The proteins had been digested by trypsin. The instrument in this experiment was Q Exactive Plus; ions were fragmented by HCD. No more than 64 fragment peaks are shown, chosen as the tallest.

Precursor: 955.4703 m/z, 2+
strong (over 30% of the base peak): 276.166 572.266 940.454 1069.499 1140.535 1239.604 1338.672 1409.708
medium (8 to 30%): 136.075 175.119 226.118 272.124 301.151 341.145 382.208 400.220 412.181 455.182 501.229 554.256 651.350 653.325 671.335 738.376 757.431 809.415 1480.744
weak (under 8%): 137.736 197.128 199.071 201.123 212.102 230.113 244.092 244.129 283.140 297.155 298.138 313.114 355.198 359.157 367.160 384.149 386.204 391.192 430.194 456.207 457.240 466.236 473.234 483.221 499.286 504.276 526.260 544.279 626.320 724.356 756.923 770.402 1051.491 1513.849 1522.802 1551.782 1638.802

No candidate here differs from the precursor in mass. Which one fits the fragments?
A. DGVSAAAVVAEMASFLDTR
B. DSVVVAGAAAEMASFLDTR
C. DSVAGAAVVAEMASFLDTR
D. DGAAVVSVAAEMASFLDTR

A = DGVSAAAVVAEMASFLDTR. Tally of matched b and y ions: 23 for A, 11 for B, 19 for C and 12 for D.

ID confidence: very high, 99%
Explained peaks: y11+ (1239.604); y2+ (276.166); y10+ (1140.535); y12+ (1338.672); y13+ (1409.708); y9+ (1069.499); b7+ (572.266); y8+ (940.454); y14+ (1480.744); y6+ (738.376); b7-H2O+ (554.256); b8+ (671.335); y7+ (809.415); b6+ (501.229); y1+ (175.119); b8-H2O+ (653.325); b3+ (272.124); b5-H2O+ (412.181); y5+ (651.350); int(SAAA) (301.151); b4-H2O+ (341.145); b6-H2O+ (483.221); y16+ (1638.802); int(SAA) (230.113); y3+ (391.192); y15+ (1551.782); a3+ (244.129); b9+ (770.402); y4+ (504.276); b5+ (430.194); a6+ (473.234); b4+ (359.157); int(SAA-H2O) (212.102); y9-H2O+ (1051.491)